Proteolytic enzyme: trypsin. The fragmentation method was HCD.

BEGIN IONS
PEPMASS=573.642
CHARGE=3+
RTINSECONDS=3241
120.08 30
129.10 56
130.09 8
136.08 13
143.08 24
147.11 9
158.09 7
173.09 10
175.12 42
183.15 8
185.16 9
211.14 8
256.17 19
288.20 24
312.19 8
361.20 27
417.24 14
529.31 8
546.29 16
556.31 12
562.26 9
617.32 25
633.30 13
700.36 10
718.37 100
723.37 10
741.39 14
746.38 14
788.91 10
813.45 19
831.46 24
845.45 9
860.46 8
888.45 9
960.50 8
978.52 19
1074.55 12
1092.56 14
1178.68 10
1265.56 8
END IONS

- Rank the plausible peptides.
  [Carbamyl]-VLAGDKNFITAEELR (confidence 99%)

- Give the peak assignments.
  120.08 is imm. F, 143.08 is b(1), 158.09 is y(1)-NH3, 173.09 is internal TA, 175.12 is y(1), 256.17 is b(2), 288.20 is y(2), 417.24 is y(3), 546.29 is y(4), 617.32 is y(5), 700.36 is y(6)-H2O, 718.37 is y(6), 723.37 is b(7)-H2O, 741.39 is b(7), 788.91 is y(14)(2+), 813.45 is y(7)-H2O, 831.46 is y(7), 860.46 is a(8), 888.45 is b(8), 978.52 is y(8), 1074.55 is y(9)-H2O, 1092.56 is y(9)